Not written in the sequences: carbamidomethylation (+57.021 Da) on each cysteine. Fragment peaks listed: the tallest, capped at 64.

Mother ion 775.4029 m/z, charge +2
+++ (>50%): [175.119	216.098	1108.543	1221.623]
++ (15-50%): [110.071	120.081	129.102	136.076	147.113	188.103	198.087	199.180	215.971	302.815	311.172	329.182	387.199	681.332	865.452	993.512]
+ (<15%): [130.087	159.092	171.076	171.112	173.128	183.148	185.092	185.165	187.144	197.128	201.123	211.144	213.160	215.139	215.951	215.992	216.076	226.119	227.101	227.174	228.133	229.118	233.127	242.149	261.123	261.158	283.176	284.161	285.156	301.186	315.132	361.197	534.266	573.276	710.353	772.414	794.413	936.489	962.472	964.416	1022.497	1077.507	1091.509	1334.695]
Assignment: NTLLN(+0.98)GAAIFFPDR (confident)
PTMs: deamidation on N5
Molecular formula: C71H108N18O21
Calculated mass: 1548.7936 Da
Intensity explained: 64%
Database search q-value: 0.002
From protein: Zinc finger ZZ-type and EF-hand domain-containing protein 1 (Zzef1, Q5SSH7)
Residues: 857-870
Protein's organism: Mus musculus
Marked peaks: imm. F at 120.081 | y1 at 175.119 | TL-CO internal at 187.144 | a2 at 188.103 | TL-H2O internal at 197.128 | b2-H2O at 198.087 | LL-CO internal at 199.180 | LN(+0.98)-CO internal at 201.123 | TL internal at 215.139 | b2 at 216.098 | LL internal at 227.174 | LN(+0.98) internal at 229.118 | IF internal at 261.158 | a3 at 301.186 | b3-H2O at 311.172 | N(+0.98)GAA internal at 315.132 | b3 at 329.182 | y3 at 387.199 | y4 at 534.266 | y5 at 681.332 | y6 at 794.413 | y7 at 865.452 | y8 at 936.489 | y9 at 993.512 | y10-NH3 at 1091.509 | y10 at 1108.543 | y11 at 1221.623 | y12 at 1334.695

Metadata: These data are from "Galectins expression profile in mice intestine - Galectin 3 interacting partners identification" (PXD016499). Source species: Mus musculus. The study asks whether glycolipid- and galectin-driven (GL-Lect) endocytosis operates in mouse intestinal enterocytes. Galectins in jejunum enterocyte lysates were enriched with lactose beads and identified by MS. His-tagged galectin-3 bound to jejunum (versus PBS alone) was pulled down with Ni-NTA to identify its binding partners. Conditions of this sample: strain: C57BL/6; material: jejunum enterocytes. Digestion enzyme: trypsin. Note that fragmentation was by HCD.